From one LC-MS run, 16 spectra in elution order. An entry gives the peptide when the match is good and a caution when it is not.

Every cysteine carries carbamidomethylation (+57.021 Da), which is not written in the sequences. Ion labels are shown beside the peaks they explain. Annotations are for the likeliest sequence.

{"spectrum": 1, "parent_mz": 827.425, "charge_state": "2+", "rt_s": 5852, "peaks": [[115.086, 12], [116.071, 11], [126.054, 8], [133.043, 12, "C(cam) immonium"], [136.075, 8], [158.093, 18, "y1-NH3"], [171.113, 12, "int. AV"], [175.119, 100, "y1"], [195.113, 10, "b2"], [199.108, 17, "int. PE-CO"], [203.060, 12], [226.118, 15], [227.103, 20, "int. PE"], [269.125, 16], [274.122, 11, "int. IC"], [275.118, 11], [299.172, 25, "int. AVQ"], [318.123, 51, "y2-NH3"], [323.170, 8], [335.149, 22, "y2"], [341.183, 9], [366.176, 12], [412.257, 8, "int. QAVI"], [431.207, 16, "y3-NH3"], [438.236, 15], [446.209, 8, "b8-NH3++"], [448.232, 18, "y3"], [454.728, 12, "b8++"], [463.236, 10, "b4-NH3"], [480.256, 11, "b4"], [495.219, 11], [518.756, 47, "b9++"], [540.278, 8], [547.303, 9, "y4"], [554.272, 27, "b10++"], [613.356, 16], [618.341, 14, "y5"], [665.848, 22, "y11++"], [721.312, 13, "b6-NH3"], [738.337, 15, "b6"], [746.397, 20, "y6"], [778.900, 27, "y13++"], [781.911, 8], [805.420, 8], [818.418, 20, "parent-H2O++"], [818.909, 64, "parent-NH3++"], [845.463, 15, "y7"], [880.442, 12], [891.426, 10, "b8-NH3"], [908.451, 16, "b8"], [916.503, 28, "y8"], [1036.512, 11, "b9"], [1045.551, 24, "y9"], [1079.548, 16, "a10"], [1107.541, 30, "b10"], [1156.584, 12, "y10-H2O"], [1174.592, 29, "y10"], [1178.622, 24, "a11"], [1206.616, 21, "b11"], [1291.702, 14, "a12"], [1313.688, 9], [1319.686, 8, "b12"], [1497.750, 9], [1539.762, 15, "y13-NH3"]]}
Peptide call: PPEREEAVQAVICR [firm]
From protein: Uncharacterized protein (CHLRE_02g142126v5, A8JDK1) | Residues whose order the peaks leave open: none

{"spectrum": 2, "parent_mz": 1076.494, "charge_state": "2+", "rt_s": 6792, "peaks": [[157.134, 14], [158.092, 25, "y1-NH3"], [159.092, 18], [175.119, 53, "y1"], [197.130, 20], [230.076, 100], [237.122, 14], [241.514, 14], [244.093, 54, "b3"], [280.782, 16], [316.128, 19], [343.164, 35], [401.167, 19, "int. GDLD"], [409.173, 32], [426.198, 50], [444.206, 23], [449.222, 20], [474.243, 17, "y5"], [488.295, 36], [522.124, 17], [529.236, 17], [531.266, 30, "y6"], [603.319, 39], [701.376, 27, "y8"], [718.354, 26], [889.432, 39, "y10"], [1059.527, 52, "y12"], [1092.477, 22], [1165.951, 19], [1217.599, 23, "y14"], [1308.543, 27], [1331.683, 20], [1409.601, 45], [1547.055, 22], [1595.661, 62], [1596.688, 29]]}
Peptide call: AGDLDDYANGTGLGMGLGGGQGR [good]
From protein: Uncharacterized protein (CHLRE_07g325751v5, A0A2K3DJH0) | Residues whose order the peaks leave open: A1-D3, L4-N9, G10-T11, G12-L13, G14-M15, G16-L17, G19-G22
Looks chimeric with: DNLTLWTSEMQDDDKNRA (2+, m/z 1076.48): b2 230.076, b3 343.164, b4 444.206, y4 488.295, y5 603.319, y6 718.354, y9 1092.477, y11 1308.543, y12 1409.601

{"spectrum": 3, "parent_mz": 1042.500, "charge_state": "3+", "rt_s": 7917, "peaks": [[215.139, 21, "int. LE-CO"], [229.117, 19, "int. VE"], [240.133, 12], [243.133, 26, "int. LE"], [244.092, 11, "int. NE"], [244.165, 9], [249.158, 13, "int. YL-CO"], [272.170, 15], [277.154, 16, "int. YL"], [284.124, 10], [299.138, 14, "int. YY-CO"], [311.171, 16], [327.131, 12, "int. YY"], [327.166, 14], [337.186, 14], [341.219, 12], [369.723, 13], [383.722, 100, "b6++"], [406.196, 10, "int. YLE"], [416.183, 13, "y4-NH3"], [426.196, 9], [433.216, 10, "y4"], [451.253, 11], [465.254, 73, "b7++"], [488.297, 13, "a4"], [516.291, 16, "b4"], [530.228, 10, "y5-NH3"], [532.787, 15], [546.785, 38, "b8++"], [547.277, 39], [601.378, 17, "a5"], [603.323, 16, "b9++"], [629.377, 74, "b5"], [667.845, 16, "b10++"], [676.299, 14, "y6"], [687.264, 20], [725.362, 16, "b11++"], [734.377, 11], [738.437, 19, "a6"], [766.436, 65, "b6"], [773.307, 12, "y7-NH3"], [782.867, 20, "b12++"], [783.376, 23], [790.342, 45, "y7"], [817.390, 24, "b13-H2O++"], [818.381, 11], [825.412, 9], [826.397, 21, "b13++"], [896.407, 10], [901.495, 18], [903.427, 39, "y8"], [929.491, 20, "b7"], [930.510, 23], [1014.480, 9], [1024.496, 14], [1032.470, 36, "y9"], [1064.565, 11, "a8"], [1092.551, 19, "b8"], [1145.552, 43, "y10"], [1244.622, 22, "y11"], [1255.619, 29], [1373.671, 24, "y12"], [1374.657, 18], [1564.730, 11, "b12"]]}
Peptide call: RPYVLHYYLEDDSVEVLEINENNSGR isolated at M+2 [good]
From protein: RIB72 protein (CHLRE_02g091700v5, Q8LKK4) | Residues whose order the peaks leave open: R1-V4, E21-N22, N23-R26

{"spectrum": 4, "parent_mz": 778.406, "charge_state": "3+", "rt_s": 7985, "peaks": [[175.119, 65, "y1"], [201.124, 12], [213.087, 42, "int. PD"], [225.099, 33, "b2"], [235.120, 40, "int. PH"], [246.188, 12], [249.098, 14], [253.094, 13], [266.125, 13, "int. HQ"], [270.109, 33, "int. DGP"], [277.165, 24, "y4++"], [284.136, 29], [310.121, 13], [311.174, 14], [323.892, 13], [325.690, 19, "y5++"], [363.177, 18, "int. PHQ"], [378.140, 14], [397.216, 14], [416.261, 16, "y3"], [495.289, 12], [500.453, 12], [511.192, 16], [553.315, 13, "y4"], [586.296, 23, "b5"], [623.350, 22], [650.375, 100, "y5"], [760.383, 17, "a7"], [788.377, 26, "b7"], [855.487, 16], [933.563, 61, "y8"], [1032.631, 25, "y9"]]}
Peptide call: HSFTLMAAGDGPDVGLLPHQLR isolated at M+1 [good]
From protein: Uncharacterized protein (CHLRE_13g567363v5, A0A2K3CZD8) | Residues whose order the peaks leave open: H1-S2, F3-L5, M6-A7, A8-D13, G15-L17, Q20-L21

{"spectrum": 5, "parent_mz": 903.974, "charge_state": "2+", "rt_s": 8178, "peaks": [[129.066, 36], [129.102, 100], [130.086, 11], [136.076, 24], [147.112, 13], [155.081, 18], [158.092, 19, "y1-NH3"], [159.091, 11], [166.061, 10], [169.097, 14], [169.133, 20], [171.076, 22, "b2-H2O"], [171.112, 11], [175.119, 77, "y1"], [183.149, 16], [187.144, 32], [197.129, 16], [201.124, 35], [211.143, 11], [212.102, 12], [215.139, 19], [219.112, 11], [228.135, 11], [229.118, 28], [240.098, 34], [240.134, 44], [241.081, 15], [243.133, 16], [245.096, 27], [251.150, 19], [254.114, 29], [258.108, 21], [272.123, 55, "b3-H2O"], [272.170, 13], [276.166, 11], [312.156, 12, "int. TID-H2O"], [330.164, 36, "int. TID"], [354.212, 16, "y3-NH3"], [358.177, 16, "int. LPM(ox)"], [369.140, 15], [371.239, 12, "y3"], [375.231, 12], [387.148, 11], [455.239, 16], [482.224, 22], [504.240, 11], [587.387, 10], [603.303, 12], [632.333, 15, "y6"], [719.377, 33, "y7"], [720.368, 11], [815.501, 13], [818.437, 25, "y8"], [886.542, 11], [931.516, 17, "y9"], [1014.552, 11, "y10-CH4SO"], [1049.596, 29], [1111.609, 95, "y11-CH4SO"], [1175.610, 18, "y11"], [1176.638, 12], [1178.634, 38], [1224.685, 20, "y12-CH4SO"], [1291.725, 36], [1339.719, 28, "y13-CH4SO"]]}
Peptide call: STTIDLPM(ox)LVSSSSPVR isolated at M+1 [good]
From protein: Pyruvate kinase (CHLRE_05g234700v5, A0A2K3DST4) | Residues whose order the peaks leave open: S1-L6, P7-M8, P15-V16

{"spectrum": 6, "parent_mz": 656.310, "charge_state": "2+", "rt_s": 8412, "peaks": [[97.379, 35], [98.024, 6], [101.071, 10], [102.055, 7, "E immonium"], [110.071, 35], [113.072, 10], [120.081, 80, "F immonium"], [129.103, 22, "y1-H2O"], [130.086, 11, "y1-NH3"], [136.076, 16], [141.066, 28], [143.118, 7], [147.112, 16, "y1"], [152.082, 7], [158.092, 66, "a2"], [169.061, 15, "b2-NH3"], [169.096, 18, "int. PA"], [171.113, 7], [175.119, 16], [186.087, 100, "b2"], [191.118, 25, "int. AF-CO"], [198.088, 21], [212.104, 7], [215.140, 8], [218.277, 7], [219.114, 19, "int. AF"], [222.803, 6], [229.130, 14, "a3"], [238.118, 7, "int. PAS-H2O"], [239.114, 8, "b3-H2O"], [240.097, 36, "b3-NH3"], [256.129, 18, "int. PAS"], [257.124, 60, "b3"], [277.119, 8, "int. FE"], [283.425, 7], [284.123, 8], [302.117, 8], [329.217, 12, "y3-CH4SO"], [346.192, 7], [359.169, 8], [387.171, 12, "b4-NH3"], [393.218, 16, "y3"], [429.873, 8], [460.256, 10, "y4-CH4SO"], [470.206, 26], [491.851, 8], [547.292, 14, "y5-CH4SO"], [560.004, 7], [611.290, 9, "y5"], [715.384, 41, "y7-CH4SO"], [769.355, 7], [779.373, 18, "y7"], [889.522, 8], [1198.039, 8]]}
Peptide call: NAAFEPASMM(ox)VK [good]; else NAAFEPASM(ox)MVK [speculative]
The fragments leave the site open.
Residues whose order the peaks leave open: N1-A2, F4-E5, P6-A7, S8-M9, M10-V11

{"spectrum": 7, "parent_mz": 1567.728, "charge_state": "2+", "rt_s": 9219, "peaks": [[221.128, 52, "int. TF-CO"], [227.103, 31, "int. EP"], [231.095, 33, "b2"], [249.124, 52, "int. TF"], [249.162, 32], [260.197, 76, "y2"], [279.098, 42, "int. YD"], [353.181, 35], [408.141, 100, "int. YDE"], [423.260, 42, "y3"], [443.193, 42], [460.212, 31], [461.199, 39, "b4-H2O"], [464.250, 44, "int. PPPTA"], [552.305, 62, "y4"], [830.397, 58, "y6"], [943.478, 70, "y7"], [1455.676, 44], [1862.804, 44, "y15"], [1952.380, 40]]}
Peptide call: ETFTEPPPTATVSGACTQWEIYDEYIK isolated at M+1 [good]
Residues whose order the peaks leave open: E1-T2, F3-V12, S13-E20, Y22-D23, I26-K27

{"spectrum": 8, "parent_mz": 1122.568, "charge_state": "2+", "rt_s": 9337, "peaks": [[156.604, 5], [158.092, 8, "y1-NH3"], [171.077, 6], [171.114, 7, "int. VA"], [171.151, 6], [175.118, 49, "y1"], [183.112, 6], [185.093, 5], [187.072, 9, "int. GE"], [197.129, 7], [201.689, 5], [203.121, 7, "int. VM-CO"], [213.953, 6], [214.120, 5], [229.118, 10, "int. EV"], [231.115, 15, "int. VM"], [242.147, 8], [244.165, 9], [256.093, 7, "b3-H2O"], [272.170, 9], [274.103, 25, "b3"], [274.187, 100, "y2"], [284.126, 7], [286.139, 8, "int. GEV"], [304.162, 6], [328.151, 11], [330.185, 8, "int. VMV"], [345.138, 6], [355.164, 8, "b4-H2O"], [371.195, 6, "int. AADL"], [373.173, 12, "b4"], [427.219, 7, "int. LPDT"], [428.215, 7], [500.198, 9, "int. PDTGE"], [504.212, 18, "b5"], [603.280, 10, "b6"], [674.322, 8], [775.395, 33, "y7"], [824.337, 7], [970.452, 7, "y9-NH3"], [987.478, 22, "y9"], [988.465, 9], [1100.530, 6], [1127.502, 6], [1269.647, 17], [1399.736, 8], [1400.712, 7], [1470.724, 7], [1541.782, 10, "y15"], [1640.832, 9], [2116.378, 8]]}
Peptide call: SGEVMVVAADLALPDTGEVDVR isolated at M+1 [good]
From protein: cGMP-dependent protein kinase (CPKG1, Q695H0) | Residues whose order the peaks leave open: S1-E3, A8-L13, P14-D15, T16-D20

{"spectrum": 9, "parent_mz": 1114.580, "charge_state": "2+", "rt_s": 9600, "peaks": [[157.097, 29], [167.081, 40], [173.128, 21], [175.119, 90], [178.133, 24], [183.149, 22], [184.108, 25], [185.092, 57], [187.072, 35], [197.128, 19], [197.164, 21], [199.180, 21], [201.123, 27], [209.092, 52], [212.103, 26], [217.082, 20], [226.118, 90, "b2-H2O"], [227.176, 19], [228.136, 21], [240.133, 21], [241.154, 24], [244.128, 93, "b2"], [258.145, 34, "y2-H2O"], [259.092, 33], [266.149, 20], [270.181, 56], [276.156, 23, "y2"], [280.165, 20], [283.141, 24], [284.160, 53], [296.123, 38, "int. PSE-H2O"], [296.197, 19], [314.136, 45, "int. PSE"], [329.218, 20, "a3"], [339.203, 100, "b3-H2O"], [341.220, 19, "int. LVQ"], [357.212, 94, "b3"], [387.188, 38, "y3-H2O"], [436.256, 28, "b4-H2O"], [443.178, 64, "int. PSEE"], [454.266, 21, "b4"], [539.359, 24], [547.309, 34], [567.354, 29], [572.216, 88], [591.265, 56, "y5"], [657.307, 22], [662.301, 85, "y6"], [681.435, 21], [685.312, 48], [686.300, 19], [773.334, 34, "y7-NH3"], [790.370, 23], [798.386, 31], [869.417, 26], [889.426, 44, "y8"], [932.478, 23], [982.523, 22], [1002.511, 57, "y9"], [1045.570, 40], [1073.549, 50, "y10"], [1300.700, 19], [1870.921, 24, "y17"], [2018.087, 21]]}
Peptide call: DKLPSEEELIALVQAGEEEK isolated at M+1 [firm]
From protein: MIR domain-containing protein (CHLRE_16g665450v5, A0A2K3CTW4) | Residues whose order the peaks leave open: D1-K2, S5-I10, V13-Q14, G16-E18, E19-K20

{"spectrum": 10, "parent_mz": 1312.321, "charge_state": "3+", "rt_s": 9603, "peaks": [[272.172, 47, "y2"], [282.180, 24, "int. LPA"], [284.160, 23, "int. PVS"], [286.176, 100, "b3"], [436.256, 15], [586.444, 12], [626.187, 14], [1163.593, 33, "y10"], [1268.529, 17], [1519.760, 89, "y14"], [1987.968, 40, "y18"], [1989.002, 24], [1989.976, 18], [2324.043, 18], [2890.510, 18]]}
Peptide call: SVVLPAVPVSM(ox)NYTNEDIPFSHPSATPLTSCYGLPR isolated at M+2 [tentative]

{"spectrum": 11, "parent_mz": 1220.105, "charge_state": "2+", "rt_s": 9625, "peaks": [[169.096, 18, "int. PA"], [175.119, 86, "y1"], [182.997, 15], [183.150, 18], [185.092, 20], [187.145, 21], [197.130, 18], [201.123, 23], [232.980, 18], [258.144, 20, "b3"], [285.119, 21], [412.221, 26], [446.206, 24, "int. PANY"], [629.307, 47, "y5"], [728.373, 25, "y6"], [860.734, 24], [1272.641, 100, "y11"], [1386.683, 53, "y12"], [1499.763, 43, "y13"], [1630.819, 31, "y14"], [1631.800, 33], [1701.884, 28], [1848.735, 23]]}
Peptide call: SGLYGTGTAMLNPANYVVYGYAR isolated at M+1 [good]
From protein: Subtilase-like serine protease (VLE, A9ZNH0) | Residues whose order the peaks leave open: S1-L3, Y4-A9, P13-V17, Y19-A22

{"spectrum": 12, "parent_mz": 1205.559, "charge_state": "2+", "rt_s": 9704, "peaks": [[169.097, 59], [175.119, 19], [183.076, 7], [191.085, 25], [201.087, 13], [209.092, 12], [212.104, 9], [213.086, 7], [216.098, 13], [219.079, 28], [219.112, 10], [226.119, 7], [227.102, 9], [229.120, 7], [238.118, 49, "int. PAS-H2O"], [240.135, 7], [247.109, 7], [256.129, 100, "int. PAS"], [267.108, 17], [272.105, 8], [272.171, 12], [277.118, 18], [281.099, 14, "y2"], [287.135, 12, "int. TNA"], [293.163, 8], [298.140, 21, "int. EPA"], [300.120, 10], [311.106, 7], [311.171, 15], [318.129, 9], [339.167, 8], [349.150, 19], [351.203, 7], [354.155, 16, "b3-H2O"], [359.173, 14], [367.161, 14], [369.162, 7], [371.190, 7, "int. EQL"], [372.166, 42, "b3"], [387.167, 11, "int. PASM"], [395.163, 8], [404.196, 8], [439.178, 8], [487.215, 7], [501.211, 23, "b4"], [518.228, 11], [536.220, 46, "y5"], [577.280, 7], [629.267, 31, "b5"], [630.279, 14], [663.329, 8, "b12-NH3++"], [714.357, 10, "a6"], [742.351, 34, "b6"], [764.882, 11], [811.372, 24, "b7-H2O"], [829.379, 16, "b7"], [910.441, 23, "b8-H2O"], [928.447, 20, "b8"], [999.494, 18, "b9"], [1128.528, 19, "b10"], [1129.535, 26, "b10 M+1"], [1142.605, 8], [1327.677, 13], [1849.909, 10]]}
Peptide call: AYHEQLSVAEITNAAFEPASMM [good]
Residues whose order the peaks leave open: A1-H3, I11-E17, P18-S20

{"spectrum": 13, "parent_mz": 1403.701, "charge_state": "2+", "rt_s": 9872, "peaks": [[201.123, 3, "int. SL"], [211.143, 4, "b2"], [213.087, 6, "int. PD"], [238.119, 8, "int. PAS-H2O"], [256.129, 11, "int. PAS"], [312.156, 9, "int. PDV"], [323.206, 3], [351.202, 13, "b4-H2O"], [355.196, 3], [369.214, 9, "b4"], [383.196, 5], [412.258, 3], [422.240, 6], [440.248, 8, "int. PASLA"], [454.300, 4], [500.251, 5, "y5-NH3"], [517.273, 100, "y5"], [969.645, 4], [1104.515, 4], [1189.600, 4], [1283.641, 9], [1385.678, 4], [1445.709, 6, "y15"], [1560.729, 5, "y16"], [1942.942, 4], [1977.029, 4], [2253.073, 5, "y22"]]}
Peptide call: LPASLAPDVAYFDAGEASSLVVDPSTGR isolated at M+1 [tentative]

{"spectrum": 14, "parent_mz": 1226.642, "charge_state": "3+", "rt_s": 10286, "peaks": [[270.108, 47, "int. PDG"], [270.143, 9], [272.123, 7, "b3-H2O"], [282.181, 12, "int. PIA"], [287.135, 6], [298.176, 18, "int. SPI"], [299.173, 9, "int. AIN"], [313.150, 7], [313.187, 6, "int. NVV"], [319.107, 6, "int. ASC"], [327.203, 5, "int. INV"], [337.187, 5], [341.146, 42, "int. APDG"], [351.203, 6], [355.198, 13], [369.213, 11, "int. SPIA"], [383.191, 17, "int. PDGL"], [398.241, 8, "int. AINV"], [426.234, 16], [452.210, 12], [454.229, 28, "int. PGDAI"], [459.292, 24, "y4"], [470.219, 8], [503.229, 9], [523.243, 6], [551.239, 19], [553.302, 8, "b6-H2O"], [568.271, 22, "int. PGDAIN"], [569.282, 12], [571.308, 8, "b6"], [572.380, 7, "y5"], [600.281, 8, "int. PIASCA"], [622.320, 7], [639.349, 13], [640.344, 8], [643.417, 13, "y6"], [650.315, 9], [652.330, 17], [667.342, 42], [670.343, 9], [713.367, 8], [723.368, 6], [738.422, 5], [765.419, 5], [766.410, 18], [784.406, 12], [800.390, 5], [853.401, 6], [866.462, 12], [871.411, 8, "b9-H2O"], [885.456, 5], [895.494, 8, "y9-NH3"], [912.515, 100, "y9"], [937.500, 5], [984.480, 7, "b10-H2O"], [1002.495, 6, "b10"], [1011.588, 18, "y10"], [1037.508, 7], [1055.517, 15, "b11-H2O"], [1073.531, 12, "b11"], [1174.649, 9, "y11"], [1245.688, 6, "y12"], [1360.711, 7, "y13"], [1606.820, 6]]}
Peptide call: TTSPIASCALAPDGLSVTITLSSADAYVPGDAINVVK isolated at M+3 [good]
Residues whose order the peaks leave open: T1-A6, S7-L10, P12-A24, P29-D31, N34-K37

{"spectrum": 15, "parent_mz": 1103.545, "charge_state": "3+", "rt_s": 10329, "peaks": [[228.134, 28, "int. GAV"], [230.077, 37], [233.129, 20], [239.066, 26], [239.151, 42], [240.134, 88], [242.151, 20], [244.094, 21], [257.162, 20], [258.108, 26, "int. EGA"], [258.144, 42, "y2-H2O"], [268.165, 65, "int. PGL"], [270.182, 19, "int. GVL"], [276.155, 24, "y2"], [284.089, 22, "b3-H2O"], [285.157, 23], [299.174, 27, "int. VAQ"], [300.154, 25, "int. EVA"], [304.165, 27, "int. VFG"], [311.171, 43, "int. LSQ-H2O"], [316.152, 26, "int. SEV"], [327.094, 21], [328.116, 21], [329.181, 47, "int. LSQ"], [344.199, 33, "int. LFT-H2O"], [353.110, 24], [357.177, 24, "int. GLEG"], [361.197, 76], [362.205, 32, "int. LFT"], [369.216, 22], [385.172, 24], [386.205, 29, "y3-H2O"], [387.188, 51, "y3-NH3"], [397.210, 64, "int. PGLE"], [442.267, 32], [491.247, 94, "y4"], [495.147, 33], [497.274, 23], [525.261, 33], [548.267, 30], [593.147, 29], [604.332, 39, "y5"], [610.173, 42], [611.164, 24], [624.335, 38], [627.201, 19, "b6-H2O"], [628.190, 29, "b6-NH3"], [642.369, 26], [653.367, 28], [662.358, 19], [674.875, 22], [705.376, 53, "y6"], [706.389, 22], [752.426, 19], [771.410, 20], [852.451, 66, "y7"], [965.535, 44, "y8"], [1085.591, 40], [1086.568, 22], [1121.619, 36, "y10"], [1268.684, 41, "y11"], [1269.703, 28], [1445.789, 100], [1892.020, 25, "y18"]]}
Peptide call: EGDNNDESEVAQKPGLEGAVFGVLFTLSQEK isolated at M+1 [good]
From protein: PAS domain-containing protein (CHLRE_08g362100v5, A0A2K3DGM5) | Residues whose order the peaks leave open: E1-K13, P14-V20, G22-V23, S28-Q29, E30-K31

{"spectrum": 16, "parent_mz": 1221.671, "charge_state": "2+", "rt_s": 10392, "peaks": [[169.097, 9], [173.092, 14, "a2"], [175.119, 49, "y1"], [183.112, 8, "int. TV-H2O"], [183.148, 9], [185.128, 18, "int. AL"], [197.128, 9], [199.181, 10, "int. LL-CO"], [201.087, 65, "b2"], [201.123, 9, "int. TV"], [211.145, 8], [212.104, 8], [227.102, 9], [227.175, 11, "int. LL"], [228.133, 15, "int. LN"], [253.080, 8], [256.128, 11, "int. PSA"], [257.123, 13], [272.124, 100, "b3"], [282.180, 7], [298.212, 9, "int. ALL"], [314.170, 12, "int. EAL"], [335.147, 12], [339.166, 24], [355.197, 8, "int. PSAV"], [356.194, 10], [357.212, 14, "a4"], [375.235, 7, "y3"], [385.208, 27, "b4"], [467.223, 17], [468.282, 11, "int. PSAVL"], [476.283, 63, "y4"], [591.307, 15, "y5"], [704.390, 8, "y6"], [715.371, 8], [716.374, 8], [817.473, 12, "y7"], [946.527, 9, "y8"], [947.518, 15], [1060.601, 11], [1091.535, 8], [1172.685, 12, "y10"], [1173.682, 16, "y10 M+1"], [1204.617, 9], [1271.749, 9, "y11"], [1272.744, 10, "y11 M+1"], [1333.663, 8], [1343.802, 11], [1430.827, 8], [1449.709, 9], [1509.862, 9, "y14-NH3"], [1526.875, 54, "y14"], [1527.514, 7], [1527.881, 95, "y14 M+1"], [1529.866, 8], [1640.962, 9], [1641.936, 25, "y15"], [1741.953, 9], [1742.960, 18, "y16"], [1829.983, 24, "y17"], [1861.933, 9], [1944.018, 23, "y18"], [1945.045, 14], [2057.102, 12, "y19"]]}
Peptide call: AEALLNSTN(deam)PSAVLLELLDTTVR isolated at M+1 [good]
From protein: TIR domain-containing protein (CHLRE_06g278186v5, A0A2K3DP27) | Residues whose order the peaks leave open: A1-E2, P10-A12, T21-V22

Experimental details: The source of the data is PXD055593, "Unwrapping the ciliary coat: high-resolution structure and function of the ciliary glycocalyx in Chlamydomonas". Organism of origin: Chlamydomonas reinhardtii. The study characterises the ciliary glycocalyx of Chlamydomonas reinhardtii, whose main component is the mucin-like glycoprotein FMG1B, using cryo-EM, cryo-ET and proteomics, and compares wild type with fmg1b and fmg1a-fmg1b mutants. The runs deposited here are in-source CID LC-MS/MS analyses of isolated cilia from the wild-type strain, used to identify N-glycosites of FMG1B. Experimental condition: strain: M32; genotype: wild type; material: isolated cilia. Cleaved with trypsin. The fragmentation method was HCD, and the measurements were made on Q Exactive HF.